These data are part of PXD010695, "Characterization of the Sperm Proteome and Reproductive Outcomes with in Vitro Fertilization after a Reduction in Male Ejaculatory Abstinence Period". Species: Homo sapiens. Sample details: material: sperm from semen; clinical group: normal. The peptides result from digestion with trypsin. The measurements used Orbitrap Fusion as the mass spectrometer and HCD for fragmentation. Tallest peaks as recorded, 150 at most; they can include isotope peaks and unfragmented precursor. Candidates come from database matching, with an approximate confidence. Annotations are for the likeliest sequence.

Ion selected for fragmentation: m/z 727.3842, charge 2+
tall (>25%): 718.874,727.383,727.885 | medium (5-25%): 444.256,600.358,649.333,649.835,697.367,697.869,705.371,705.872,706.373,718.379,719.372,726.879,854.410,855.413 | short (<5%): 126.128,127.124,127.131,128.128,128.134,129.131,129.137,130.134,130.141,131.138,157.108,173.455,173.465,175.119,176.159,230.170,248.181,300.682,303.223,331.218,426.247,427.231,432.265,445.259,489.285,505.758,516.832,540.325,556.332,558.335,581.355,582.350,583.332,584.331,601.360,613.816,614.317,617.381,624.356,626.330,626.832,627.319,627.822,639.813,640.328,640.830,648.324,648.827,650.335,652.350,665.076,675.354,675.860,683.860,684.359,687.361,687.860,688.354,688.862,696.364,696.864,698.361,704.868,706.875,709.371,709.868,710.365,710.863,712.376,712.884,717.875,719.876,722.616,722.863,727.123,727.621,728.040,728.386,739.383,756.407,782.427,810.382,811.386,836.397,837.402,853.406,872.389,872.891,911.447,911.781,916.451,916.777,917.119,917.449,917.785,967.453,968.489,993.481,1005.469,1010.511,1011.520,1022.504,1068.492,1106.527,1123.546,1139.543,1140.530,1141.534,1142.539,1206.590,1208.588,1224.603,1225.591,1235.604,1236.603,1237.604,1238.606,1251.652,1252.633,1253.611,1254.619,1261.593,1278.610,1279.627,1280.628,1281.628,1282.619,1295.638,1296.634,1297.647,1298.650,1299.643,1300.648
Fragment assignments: y1 +R (175.119); y4 +PTA (444.256); y5 +R (600.358); y5²⁺ (300.682); y9 (1022.504); y10 +T (1123.546); b1 +[TMT6plex]-T (331.218); b2 +T (432.265); b3 +G (489.285); b4 +Y (652.350); b5 +S (739.383); b6 +D (854.410); b7 +R (1010.511); b7²⁺ (505.758); b10²⁺ +PTA (640.328); y1-H2O (157.108); y4-H2O (426.247); y4-NH3 (427.231); y5-H2O (582.350); y5-NH3 (583.332); y6-H2O (697.367); y6-NH3 (698.361); y9-NH3 (1005.469); y10-NH3 (1106.527); b6-H2O (836.397); b7-NH3 (993.481); a1 (303.223); a4 (624.356); precursor-H2O²⁺ (718.379); precursor-NH3²⁺ (718.874); precursor²⁺ (727.383); whole tag (230.170); tag reporter (126.128); tag reporter (127.124); tag reporter (127.131); tag reporter (128.128); tag reporter (128.134); tag reporter (129.131); tag reporter (129.137); tag reporter (130.134); tag reporter (130.141); tag reporter (131.138); y4 iso1 (445.259); y5-NH3 iso1 (584.331); y5 iso1 (601.360); b10²⁺ iso1 (640.830); precursor-NH3²⁺ iso1 (719.372); precursor-NH3²⁺ iso2 (719.876); precursor²⁺ iso1 (727.885); precursor²⁺ iso2 (728.386); b6-H2O iso1 (837.402); b6 iso1 (855.413); b7 iso1 (1011.520)
First choice: [TMT6plex]-TTGYSDRPTAR
P(correct): 0.99
Mods: a TMT 6/10/11-plex tag on the N-terminus | Formula: C58[13C]4H101N18[15N]O21 | Mass error: +1.0 ppm | Intensity explained: 69% | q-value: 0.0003 | Protein: ADP-ribosylation factor GTPase-activating protein 3 (ARFGAP3, Q9NP61) | Residues: 393-403 | Organism: Homo sapiens | Neutral mass: 1452.754 Da